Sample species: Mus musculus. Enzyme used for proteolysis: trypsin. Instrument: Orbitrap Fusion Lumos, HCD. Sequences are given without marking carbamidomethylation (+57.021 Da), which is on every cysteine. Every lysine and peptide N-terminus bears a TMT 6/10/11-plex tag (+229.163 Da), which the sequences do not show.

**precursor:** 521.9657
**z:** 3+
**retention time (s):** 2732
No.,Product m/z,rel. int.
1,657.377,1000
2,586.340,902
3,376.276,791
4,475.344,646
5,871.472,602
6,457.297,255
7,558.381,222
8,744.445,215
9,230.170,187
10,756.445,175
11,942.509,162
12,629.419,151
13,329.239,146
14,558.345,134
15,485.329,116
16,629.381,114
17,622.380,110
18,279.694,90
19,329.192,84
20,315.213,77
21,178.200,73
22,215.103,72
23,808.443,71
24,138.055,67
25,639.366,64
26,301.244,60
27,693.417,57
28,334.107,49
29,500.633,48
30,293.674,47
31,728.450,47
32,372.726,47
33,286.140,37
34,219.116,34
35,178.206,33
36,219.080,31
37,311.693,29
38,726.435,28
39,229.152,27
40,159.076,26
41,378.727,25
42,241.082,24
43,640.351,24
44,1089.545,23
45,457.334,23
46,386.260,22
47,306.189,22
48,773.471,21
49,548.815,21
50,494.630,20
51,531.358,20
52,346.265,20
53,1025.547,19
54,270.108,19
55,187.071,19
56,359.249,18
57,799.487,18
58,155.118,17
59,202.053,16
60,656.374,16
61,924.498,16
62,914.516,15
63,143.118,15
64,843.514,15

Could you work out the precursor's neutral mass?
The value is 1562.875 Da, the product of (m/z − 1.00728) and 3.

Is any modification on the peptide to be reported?
Yes. On the peptide: oxidation on M8.

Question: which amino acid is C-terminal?
Lysine, K.

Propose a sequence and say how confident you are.
VQEAVDAM(+15.99)VK
Match confidence: high

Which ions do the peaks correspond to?
376.276 y(1), 475.344 y(2), 622.380 y(3), 311.693 y(3)++, 693.417 y(4), 808.443 y(5), 329.239 b(1), 457.297 b(2), 586.340 b(3), 657.377 b(4), 756.445 b(5), 871.472 b(6), 942.509 b(7), 1089.545 b(8), 359.249 y(1)-NH3, 457.334 y(2)-H2O, 558.381 y(3)-CH4SO, 279.694 y(3)-CH4SO++, 629.419 y(4)-CH4SO, 744.445 y(5)-CH4SO, 843.514 y(6)-CH4SO, 639.366 b(4)-H2O, 640.351 b(4)-NH3, 924.498 b(7)-H2O, 1025.547 b(8)-CH4SO, 301.244 a(1), 558.345 a(3), 629.381 a(4), 728.450 a(5), 914.516 a(7), 500.633 precursor-CH4SO+++, 159.076 internal DA-CO, 187.071 internal DA, 215.103 internal VD, 219.080 internal AM(+15.99), 286.140 internal AVD, 334.107 internal DAM(+15.99), 230.170 whole tag